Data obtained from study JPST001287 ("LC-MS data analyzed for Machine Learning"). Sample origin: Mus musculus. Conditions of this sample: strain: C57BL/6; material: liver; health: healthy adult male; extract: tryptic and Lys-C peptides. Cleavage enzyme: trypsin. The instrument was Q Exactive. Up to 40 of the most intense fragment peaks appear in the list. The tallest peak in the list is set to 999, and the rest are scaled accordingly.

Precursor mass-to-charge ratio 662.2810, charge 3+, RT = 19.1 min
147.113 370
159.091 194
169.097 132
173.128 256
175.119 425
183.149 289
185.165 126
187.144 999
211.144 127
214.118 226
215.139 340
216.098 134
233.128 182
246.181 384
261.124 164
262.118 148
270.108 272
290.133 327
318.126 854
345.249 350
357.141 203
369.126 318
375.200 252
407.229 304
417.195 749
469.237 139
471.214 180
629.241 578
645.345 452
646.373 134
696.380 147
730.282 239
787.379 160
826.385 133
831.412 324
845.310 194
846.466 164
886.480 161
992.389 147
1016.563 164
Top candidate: TLSPGDSFSTFDTPYC[Cysteinyl]K
Probability correct: 0.40
Peak labels: 147.113 (y1), 369.126 (y2), 629.241 (y4), 730.282 (y5), 845.310 (y6), 992.389 (y7), 215.139 (b2), 187.144 (a2), 270.108 (int. PGD), 357.141 (int. SPGD)